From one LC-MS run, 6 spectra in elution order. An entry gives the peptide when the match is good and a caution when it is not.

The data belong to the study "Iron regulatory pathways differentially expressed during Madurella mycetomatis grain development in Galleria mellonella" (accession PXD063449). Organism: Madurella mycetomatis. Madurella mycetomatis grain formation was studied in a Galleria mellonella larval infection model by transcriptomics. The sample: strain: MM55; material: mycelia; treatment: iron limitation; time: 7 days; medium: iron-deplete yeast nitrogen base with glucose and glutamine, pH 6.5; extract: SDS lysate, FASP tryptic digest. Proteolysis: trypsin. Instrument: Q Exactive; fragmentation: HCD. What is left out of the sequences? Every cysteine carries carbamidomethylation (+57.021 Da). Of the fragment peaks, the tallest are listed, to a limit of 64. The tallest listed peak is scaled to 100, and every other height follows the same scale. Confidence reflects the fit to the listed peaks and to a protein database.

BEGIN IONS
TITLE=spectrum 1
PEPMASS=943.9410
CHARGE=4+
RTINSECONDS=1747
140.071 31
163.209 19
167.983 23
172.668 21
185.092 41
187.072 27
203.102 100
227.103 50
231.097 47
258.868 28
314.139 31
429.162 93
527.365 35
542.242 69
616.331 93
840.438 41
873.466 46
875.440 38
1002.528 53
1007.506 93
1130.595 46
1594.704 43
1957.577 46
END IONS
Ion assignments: 185.092: PS internal, 187.072: GE internal, 203.102: a(2), 227.103: EP internal, 231.097: b(2), 429.162: PSED internal, 542.242: PSEDL internal, 616.331: y(6), 873.466: y(8), 1007.506: y(19)²⁺, 1130.595: y(10)
Proposed peptide: TEPSEDLVKAGEEDEEPEETEGAAVKEEKPAETAK at M+1
Certainty: 60%
Alternatives: none found

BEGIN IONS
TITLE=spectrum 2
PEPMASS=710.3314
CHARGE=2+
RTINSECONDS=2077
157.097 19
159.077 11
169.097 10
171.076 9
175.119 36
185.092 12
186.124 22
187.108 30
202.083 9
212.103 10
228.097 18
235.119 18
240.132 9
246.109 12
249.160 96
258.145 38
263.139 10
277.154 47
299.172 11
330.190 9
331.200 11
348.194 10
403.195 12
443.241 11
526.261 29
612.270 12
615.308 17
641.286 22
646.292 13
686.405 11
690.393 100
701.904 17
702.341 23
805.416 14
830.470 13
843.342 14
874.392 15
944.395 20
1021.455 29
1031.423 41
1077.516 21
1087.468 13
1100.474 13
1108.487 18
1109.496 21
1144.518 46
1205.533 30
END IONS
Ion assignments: 175.119: y(1), 186.124: a(2), 615.308: y(5), 702.341: y(6), 874.392: y(8), 1021.455: y(9), 1108.487: y(10), 1109.496: y(10) isotope, 1205.533: y(11)
Proposed peptide: NVPSFGDSPEVDR at M+1
Certainty: 99%
Alternatives: none found
Elemental formula: C60H91N17O23
Calculated mass: 1417.6474 Da
Matched intensity: 20%

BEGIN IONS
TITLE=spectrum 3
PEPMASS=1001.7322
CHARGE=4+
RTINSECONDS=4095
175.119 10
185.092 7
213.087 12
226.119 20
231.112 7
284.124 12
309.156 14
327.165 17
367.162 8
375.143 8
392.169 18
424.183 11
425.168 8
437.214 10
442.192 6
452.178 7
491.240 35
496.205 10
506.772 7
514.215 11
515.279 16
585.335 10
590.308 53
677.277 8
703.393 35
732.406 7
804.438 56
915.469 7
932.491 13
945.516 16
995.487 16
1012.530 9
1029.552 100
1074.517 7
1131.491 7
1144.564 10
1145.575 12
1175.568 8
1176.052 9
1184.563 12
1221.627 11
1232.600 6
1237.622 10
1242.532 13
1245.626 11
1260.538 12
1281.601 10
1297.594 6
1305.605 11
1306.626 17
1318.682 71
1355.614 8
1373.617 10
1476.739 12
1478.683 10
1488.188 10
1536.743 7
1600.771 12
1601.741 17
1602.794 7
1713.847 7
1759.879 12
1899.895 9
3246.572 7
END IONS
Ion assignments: 175.119: y(1), 213.087: b(2)-H2O, 226.119: PQ internal, 309.156: PQT-H2O internal, 327.165: PQT internal, 375.143: y(3)-NH3, 392.169: y(3), 437.214: ELHG internal, 442.192: TDPQ internal, 491.240: y(4), 506.772: y(9)-NH3²⁺, 514.215: b(5)-H2O, 515.279: y(9)²⁺, 590.308: y(5), 677.277: b(6)-H2O, 703.393: y(6), 804.438: y(7), 915.469: y(8)-NH3, 932.491: y(8), 1012.530: y(9)-NH3, 1029.552: y(9), 1131.491: b(10), 1144.564: y(10), 1145.575: y(10) isotope, 1175.568: b(21)-H2O²⁺, 1176.052: b(21)-NH3²⁺, 1184.563: b(21)²⁺, 1232.600: b(22)-NH3²⁺, 1242.532: b(11)-H2O, 1245.626: y(11), 1260.538: b(11), 1305.605: b(23)²⁺, 1306.626: y(23)-NH3²⁺, 1355.614: b(12)-H2O, 1373.617: b(12), 1478.683: b(26)-NH3²⁺
Proposed peptide: ETETAYELHGELPGVDRENINIEFTDPQTIVVCGR at M+2
Certainty: 50%
Alternatives: ETETAYELHGELPGVDRENIN[Deamidated]IEFTDPQTIVVCGR at M+1 - 20%; ETETAYELHGELPGVDREN[Deamidated]INIEFTDPQTIVVCGR at M+1 - 20%
A deamidated peptide is hard to tell from a heavier isotope of the unmodified one.

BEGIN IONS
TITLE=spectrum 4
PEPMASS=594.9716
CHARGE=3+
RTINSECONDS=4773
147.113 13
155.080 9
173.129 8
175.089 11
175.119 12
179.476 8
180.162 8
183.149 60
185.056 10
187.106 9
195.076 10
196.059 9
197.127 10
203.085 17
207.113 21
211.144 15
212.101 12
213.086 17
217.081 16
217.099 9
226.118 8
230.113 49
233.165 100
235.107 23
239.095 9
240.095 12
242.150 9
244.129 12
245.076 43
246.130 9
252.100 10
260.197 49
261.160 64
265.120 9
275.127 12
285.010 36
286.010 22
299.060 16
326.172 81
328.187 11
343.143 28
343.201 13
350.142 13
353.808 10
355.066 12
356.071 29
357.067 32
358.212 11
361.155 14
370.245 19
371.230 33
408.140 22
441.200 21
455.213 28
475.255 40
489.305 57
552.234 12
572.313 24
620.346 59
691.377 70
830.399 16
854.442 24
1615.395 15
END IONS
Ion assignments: 147.113: y(1), 233.165: a(2), 260.197: y(2), 261.160: b(2), 326.172: DPI internal, 328.187: LVD internal, 343.143: MTQ-H2O internal, 343.201: TQL internal, 361.155: MTQ internal, 370.245: y(3)-H2O, 371.230: y(3)-NH3, 408.140: DEY internal, 441.200: DPID internal, 455.213: PIDE internal, 475.255: b(4), 489.305: y(4), 572.313: b(5), 620.346: y(5), 691.377: y(6), 854.442: y(7)
Proposed peptide: FLVDPIDEYAMTQLK
Certainty: 99%
Alternatives: none found
Elemental formula: C82H127N17O25S
Calculated mass: 1781.8910 Da
Matched intensity: 52%

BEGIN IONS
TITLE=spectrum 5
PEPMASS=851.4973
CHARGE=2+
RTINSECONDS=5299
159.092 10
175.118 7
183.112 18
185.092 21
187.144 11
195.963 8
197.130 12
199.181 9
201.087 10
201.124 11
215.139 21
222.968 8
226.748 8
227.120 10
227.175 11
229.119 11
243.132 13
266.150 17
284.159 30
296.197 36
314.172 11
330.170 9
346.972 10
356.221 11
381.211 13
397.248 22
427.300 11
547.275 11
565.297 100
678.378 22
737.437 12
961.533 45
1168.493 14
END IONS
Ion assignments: 183.112: b(2)-H2O, 185.092: PS internal, 187.144: TL-CO internal, 197.130: TL-H2O internal, 199.181: LI-CO internal, 201.087: EA internal, 201.124: b(2), 215.139: TL internal, 227.175: LI internal, 243.132: IE internal, 266.150: PSV-H2O internal, 284.159: PSV internal, 296.197: b(3)-H2O, 314.172: IEA internal, 381.211: y(3), 427.300: b(4), 565.297: y(5), 678.378: y(6), 961.533: y(9)
Proposed peptide: VTLIEALPSVLPSFSK at M+1
Certainty: 90%
Alternatives: none found
Elemental formula: C80H133N17O23
Calculated mass: 1699.9760 Da
Matched intensity: 74%

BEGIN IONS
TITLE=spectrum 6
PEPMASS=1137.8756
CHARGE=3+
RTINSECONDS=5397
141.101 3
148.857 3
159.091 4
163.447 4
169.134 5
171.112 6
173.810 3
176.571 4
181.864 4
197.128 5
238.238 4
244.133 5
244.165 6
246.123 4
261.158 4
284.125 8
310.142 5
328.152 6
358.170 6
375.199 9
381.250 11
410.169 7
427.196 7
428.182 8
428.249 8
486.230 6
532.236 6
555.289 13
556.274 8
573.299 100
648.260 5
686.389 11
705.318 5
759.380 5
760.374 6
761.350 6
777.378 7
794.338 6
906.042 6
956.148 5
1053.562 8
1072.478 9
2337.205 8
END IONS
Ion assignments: 159.091: immonium W, 244.165: y(2), 410.169: b(5)-H2O, 428.182: b(5), 428.249: y(4), 648.260: b(7), 761.350: b(8), 1053.562: y(11)
Proposed peptide: SGGEPGYIYPECQWVYDLELPADGSVVPSPK at M+2
Certainty: 60%
Alternatives: none found